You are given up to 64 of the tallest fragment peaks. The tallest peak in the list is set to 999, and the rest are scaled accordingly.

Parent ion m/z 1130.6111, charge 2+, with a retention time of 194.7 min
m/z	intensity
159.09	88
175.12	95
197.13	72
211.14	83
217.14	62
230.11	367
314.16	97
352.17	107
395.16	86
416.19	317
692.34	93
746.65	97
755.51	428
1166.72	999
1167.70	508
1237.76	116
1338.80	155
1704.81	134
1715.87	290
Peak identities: 755.51 is y7; 1166.72 is y12; 1237.76 is y13; 1338.80 is y14; 230.11 is b2; 416.19 is b3; 692.34 is b5; 1715.87 is b16; 211.14 is internal LP; 159.09 is imm(W)
Best hit: TQWLYETTAPGSGLPLLATLK
Match probability: 90%
PTMs: none; Calculated monoisotopic mass: 2259.2151 Da; Precursor mass error: -3.3 ppm; Explained intensity: 70%; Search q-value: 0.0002; Observed mass: 2259.208 Da

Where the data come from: Digestion was done with trypsin. The spectra were recorded on Orbitrap Fusion.